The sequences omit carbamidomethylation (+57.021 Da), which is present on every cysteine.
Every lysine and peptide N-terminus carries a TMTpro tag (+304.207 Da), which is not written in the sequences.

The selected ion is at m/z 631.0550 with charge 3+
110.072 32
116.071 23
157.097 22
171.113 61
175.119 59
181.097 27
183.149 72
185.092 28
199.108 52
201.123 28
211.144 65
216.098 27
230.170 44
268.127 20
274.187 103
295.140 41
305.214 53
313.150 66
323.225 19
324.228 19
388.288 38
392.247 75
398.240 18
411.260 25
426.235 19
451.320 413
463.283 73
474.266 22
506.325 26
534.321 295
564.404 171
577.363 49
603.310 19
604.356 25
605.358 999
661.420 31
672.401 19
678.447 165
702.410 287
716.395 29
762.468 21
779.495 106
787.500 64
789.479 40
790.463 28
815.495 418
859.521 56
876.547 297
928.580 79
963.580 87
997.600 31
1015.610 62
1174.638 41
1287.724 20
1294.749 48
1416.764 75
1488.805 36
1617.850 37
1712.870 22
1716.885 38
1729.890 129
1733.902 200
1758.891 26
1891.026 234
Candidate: SAAAPLLSPTNLK (near certain, 99%)
Molecular formula: C73[13C]14H149N17[15N]4O24
Mass error: -0.2 ppm
Backbone bonds with an ion: 12 of 12
Protein match: Muscular LMNA-interacting protein isoform X1 (MLIP, A0A9F3QTV9)
Position in protein: 192-204
Organism: Python bivittatus
Precursor neutral mass: 1890.143 Da
Fragment assignments:
157.097 → SP-28 internal
171.113 → PT-28 internal
181.097 → PT-18 internal
183.149 → PL-28 internal
185.092 → SP internal
199.108 → PT internal
201.123 → LS internal
211.144 → PL internal
216.098 → TN internal
295.140 → PTN-18 internal
305.214 → tag ion
313.150 → PTN internal
324.228 → PLL internal
392.247 → b1
411.260 → PLLS internal
426.235 → PTNL internal
451.320 → y1
463.283 → b2
506.325 → a3
534.321 → b3
564.404 → y2
577.363 → a4
605.358 → b4
661.420 → y3-17
678.447 → y3
702.410 → b5
762.468 → y4-17
779.495 → y4
787.500 → a6
815.495 → b6
859.521 → y5-17
876.547 → y5
928.580 → b7
963.580 → y6
997.600 → b8-18
1015.610 → b8

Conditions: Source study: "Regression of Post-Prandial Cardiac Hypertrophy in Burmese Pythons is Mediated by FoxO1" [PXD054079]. Taxon: Python bivittatus. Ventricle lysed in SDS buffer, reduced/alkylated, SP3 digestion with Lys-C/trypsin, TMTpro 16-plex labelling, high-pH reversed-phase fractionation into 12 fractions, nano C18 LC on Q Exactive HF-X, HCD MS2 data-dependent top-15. Sample conditions: material: heart ventricle tissue; mixed: pooled feeding timepoints (TMT multiplex). Digestion protease: trypsin. For these measurements the instrument was Q Exactive HF-X. Fragment m/z values are singly charged equivalents where a charge could be assigned, and as recorded otherwise.